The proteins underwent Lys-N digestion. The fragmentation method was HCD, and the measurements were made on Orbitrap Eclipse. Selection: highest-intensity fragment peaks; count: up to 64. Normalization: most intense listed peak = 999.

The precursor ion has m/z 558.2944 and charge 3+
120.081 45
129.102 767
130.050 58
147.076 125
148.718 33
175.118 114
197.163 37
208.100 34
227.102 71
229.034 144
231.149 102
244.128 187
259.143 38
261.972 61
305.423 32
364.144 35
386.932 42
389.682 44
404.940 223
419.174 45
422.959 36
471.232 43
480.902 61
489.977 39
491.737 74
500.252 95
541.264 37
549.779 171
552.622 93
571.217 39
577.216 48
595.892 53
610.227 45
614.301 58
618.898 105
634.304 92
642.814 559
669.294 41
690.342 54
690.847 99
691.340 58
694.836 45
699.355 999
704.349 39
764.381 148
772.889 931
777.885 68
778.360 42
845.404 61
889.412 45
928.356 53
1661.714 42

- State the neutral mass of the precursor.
  Result 1671.861 Da; calc: (m/z − 1.00728) × 3.

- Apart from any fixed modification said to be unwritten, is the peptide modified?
  Yes, this peptide has carbamidomethylation on C8.

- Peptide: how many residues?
  Peptide length = 14 residues.

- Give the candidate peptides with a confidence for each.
  KFLGEVHC[Carbamidomethyl]GTNVRR (0.99)

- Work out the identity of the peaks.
  120.081 = immonium F; 175.118 = y1; 259.143 = b2-NH3; 491.737 = y8-NH3++; 500.252 = y8++; 541.264 = y9-NH3++; 549.779 = y9++; 552.622 = prec-NH3+++; 614.301 = y10++; 634.304 = y11-NH3++; 642.814 = y11++; 690.342 = y12-H2O++; 690.847 = y12-NH3++; 699.355 = y12++; 764.381 = y13-NH3++; 772.889 = y13++; 845.404 = y7-NH3